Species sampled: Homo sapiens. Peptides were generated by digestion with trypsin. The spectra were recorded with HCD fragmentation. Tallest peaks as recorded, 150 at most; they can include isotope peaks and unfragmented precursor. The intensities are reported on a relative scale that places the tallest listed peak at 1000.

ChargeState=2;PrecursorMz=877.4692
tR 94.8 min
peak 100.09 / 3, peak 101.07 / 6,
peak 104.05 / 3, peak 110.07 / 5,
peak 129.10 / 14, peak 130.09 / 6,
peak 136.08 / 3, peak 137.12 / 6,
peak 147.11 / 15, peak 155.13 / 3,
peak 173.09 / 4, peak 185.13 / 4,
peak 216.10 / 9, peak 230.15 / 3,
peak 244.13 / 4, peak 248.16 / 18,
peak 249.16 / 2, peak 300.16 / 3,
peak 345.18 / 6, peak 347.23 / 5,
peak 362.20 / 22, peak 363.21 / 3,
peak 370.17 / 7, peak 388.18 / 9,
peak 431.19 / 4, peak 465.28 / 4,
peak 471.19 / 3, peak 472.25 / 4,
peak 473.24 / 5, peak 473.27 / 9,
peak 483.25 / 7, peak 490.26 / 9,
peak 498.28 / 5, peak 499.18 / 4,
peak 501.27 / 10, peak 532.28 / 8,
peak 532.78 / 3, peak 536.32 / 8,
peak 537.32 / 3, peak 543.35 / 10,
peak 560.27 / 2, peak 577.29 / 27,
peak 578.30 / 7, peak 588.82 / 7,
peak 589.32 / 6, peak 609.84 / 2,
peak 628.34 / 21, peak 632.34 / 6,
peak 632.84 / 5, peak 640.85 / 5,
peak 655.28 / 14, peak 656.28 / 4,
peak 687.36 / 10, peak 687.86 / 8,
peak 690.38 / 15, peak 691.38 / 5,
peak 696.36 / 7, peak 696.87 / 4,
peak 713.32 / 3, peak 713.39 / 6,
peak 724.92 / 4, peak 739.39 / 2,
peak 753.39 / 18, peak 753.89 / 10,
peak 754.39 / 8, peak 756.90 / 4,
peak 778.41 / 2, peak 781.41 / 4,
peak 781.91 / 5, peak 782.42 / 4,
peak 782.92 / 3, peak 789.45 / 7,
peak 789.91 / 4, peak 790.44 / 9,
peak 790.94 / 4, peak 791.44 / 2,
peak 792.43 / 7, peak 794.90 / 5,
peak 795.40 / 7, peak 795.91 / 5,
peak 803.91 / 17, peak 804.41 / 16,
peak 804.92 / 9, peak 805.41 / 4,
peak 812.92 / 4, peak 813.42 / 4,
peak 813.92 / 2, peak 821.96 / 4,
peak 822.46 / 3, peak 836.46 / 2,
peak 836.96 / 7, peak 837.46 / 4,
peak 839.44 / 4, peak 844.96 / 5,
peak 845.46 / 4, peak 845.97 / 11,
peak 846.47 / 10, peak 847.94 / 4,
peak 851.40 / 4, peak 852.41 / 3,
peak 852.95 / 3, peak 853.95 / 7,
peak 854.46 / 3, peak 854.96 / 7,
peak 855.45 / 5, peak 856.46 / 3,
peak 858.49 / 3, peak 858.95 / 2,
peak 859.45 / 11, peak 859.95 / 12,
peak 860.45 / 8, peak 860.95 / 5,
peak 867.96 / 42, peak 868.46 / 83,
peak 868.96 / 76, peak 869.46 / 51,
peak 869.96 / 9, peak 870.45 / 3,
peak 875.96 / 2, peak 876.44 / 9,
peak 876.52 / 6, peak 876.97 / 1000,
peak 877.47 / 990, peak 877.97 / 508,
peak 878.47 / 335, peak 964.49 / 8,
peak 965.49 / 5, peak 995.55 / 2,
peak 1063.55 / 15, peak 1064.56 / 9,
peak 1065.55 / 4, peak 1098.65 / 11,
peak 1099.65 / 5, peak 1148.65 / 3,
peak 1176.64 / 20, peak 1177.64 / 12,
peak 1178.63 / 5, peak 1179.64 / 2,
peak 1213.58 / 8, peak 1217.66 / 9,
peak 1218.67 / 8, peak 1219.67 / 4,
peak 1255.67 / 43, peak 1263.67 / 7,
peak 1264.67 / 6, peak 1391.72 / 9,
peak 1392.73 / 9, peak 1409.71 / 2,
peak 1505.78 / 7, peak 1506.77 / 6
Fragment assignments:
mz,ion
147.11,y1
248.16,y2
362.20,y3
490.26,y4
577.29,y5
690.38,y6
789.45,y7
1098.65,y10
724.92,y13^2
790.44,y14^2
1392.73,b12
129.10,y1-H2O
130.09,y1-NH3
230.15,y2-H2O
345.18,y3-NH3
472.25,y4-H2O
473.24,y4-NH3
560.27,y5-NH3
795.40,b14-H2O^2
868.46,p-H2O^2
877.47,p^2
431.19,SQNT internal
101.07,immonium Q
104.05,immonium M
110.07,immonium H
249.16,y2 isotope
363.21,y3 isotope
578.30,y5 isotope
691.38,y6 isotope
790.94,y14^2 isotope
791.44,y14^2 2nd isotope
795.91,b14-H2O^2 isotope
868.96,p-H2O^2 isotope
869.46,p-H2O^2 2nd isotope
869.96,p-H2O^2 3rd isotope
877.97,p^2 isotope
878.47,p^2 2nd isotope
1099.65,y10 isotope
ID: (+43.01)-MMGHRPVLVLSQNTK, 90%
Molecular formula: C74H128N24O21S2
Mass error: +6.3 ppm
Share of listed intensity explained: 57%
Bond coverage: 10 of 14
Source protein: T-complex protein 1 subunit gamma (CCT3, P49368)
Position in protein: 1-15
Observed mass: 1752.924 Da
Order not shown by the fragments: G3-R5, P6-L8